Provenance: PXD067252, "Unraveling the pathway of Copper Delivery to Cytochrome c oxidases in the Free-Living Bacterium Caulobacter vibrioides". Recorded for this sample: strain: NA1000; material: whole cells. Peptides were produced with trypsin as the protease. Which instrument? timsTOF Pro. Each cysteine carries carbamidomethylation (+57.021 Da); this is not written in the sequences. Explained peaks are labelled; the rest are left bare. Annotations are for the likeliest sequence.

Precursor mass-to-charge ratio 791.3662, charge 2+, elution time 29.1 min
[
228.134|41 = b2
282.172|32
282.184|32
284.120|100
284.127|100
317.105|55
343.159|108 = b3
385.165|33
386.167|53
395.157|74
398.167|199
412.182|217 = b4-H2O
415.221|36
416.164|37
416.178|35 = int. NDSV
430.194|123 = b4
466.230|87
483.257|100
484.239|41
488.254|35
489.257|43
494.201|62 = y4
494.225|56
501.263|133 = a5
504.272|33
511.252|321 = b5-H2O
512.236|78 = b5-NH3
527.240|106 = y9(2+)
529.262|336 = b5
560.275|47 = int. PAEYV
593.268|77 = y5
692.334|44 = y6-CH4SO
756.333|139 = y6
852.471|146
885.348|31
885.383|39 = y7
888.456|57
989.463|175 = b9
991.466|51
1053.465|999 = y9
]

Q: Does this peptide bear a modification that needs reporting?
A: Yes. Modification entry: oxidation on M12.

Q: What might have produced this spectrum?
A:
1. LNDSVPAEYVGM[+15.9949]DR, 99%

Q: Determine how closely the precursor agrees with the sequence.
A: The theoretical value, m/z 791.3643, yields a relative error of +2.4 ppm.